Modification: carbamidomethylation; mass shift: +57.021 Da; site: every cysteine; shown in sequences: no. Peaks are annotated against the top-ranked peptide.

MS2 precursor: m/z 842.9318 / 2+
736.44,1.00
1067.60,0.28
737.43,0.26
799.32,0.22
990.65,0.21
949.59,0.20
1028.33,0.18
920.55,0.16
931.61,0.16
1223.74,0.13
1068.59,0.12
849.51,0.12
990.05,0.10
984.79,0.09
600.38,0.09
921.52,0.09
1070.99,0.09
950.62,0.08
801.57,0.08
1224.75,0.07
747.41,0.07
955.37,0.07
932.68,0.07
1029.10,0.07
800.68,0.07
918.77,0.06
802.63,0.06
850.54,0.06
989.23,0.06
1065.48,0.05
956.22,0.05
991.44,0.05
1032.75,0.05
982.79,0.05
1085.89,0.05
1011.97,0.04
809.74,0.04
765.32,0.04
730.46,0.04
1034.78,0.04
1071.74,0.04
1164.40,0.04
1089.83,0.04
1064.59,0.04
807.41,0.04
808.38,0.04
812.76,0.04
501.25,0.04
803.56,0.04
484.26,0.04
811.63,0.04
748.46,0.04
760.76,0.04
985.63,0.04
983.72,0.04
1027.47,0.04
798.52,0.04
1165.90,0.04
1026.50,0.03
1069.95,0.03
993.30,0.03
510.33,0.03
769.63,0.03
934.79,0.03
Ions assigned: 510.33 y4; 736.44 y6; 849.51 y7; 920.55 y8; 1067.60 y9; 1223.74 y11; 949.59 b10; 501.25 b6-H2O; 600.38 b7-H2O; 747.41 b8-H2O; 931.61 b10-H2O; 737.43 y6 iso1; 748.46 b8-H2O iso1; 850.54 y7 iso1; 921.52 y8 iso1; 932.68 b10-H2O iso1; 950.62 b10 iso1; 1068.59 y9 iso1; 1224.75 y11 iso1
Peptide call: SFGGIGVFAIPEMGRF (very high)
Bond coverage: 6 of 15; Neutral mass: 1683.849 Da; Termini: one end was not made by the enzyme

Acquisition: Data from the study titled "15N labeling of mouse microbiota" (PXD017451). Experimental condition: organism: Mus musculus gut microbiota; material: stool; treatment: 15N-labelled diet; mixture: labelled sample plus unlabelled day 0 reference. The digest was prepared with trypsin. Data were collected with CID fragmentation on LTQ Orbitrap Elite. Fragment m/z values are accurate only to about 0.5.